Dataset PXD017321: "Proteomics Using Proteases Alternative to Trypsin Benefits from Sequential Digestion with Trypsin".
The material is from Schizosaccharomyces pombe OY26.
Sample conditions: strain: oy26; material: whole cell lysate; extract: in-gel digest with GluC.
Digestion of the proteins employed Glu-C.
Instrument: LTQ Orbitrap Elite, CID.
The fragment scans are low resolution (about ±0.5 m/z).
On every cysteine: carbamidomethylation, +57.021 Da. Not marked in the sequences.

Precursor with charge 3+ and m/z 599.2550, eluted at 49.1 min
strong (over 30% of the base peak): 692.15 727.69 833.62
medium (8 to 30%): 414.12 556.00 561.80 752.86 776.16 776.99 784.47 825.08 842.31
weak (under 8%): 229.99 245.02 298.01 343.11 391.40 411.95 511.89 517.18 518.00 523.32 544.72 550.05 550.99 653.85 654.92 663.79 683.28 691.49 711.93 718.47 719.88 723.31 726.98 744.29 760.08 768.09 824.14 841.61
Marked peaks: [(245.02, "y2"), (692.15, "y12^2+"), (727.69, "y13^2+"), (784.47, "y14^2+"), (842.31, "y15^2+"), (561.80, "y15^3+"), (343.11, "b3"), (414.12, "b4"), (776.16, "b14^2+"), (825.08, "b15^2+"), (298.01, "y3-18")]
What it could be:
1. [Acetyl]-ADNAGEYHDAEKHAPE (prob. 99%)
Modifications: acetylation on the N-terminus
Monoisotopic mass: 1794.7445 Da
Mass error: -0.8 ppm
Matched intensity: 58%
Protein match: Plasma membrane ATPase 1 (pma1, P09627)